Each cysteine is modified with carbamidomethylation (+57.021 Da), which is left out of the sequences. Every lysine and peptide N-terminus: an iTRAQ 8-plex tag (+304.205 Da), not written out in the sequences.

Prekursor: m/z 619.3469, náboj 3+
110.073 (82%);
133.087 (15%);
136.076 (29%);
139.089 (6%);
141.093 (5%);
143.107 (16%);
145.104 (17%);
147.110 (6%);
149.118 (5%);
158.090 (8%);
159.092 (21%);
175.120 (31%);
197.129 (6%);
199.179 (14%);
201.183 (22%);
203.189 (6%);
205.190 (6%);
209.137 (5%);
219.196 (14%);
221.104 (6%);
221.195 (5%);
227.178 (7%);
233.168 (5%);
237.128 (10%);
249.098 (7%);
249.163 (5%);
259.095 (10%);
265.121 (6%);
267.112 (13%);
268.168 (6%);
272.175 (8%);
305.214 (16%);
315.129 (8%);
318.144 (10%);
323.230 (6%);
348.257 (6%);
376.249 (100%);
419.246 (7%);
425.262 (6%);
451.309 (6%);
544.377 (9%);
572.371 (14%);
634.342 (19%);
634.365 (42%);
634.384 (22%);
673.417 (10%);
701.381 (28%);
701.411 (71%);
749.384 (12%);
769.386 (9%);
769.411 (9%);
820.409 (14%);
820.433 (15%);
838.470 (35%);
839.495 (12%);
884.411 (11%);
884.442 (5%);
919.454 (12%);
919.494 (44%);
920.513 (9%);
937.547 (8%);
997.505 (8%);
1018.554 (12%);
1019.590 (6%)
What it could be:
1. APVEHVVADAGAFLR	0.99
Mods: only the fixed ones; Calculated mass: 1855.0259 Da; Matched intensity: 53%; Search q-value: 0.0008; From protein: RNA-binding protein NOB1 (NOB1, A0ABI7WB57); Taxon: Felis catus; Residues the ladder does not order: P2-V3, A10-L14
Matched peaks: 175.120 y1, 634.365 y6, 749.384 y7, 820.433 y8, 919.494 y9, 1018.554 y10, 376.249 b1, 572.371 b3, 701.411 b4, 838.470 b5, 937.547 b6, 158.090 y1-NH3, 348.257 a1, 544.377 a3, 673.417 a4, 197.129 int(PV), 315.129 int(ADAG), 110.073 imm(H), 305.214 whole tag

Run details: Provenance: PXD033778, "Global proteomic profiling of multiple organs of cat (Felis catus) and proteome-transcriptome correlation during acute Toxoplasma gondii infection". Species of origin: Felis catus. The sample: time: 7 days post-infection. The protease here was trypsin. Data acquired on TripleTOF 5600.